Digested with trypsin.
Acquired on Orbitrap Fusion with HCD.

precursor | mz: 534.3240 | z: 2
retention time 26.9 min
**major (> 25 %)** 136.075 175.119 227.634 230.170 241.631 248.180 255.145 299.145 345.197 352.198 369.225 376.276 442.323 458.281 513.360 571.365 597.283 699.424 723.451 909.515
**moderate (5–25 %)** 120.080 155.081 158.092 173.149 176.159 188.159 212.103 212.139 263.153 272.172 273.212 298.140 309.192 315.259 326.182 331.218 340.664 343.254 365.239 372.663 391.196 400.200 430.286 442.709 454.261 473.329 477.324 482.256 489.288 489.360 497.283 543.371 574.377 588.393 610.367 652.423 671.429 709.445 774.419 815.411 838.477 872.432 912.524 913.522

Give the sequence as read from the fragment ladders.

The precursor m/z of 534.3240 at charge 2+ translates to a neutral mass of 1066.633 Da.

y ions read from the C-terminal end; the starting point is water plus a proton (19.018):
y1 175.119: +156.101 = R
y2 272.172: +97.053 = P
y3 369.225: +97.053 = P
y4 497.283: +128.058 = Q
y5 610.367: +113.084 = L/I
y6 723.451: +113.084 = L/I
The whole peptide (MH+) lies 344.19 above the last y ion, matching D with the terminal +229.16

b ladder, read from the N-terminal end, beginning with a proton (1.007):
b1 345.197: +344.190 = D with the terminal +229.16
b2 458.281: +113.084 = L/I
b3 571.365: +113.084 = L/I
b4 699.424: +128.059 = Q
MH+ minus water minus the last b ion: 350.21 = an unread stretch

Answer: the peptide is [TMT6plex]-DLLQPPR, with calculated mass 1066.634 Da. Telling L from I takes more than these masses.

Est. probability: 0.99
Fragment annotation: 158.092 = y1-NH3, 175.119 = y1, 230.170 = tag ion, 255.145 = y2-NH3, 272.172 = y2, 345.197 = b1, 352.198 = y3-NH3, 369.225 = y3, 430.286 = a2, 458.281 = b2, 497.283 = y4, 543.371 = a3, 571.365 = b3, 610.367 = y5, 671.429 = a4, 699.424 = b4, 723.451 = y6